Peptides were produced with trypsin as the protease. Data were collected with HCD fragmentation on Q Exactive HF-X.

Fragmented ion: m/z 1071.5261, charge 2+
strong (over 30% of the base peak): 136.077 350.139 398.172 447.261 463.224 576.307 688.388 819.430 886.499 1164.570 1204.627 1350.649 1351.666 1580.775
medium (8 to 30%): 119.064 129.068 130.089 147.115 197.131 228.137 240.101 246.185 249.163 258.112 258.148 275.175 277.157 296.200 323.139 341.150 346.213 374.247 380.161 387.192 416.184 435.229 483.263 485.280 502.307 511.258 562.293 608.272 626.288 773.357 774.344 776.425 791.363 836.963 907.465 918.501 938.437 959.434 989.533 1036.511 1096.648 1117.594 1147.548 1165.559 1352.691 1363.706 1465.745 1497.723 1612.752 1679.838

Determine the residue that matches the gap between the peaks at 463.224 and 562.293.
Spacing 99.069 -> valine (V), residue mass 99.068.

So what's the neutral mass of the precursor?
(m/z − 1.00728) × 2 = 2141.038 Da.

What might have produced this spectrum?
ADYIVDNFSQAVMWQQVK
Assignment confidence: 90%

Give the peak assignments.
y1 = 147.115, y2 = 246.185, y3 = 374.247, y4 = 502.307, y5 = 688.388, y6 = 819.430, y7 = 918.501, y8 = 989.533, y9 = 1117.594, y10 = 1204.627, y12 = 1465.745, y13 = 1580.775, y14 = 1679.838, b3 = 350.139, b4 = 463.224, b5 = 562.293, b7 = 791.363, b8 = 938.437, y1-NH3 = 130.089, y4-NH3 = 485.280, b7-H2O = 773.357, b7-NH3 = 774.344, a4 = 435.229, internal QV = 228.137, internal YI-CO = 249.163, internal YI = 277.157, imm. Y = 136.077
Another precursor seems to contribute: EQTGIDFWQEMSIETAQK (2+, m/z 1071.01): b2 = 258.112, y2 = 275.175, y3 = 346.213, b4 = 416.184, y4 = 447.261, y5 = 576.307, y7 = 776.425, y8 = 907.465, y9 = 1036.511, y10 = 1164.570, y11 = 1350.649, y12 = 1497.723, y13 = 1612.752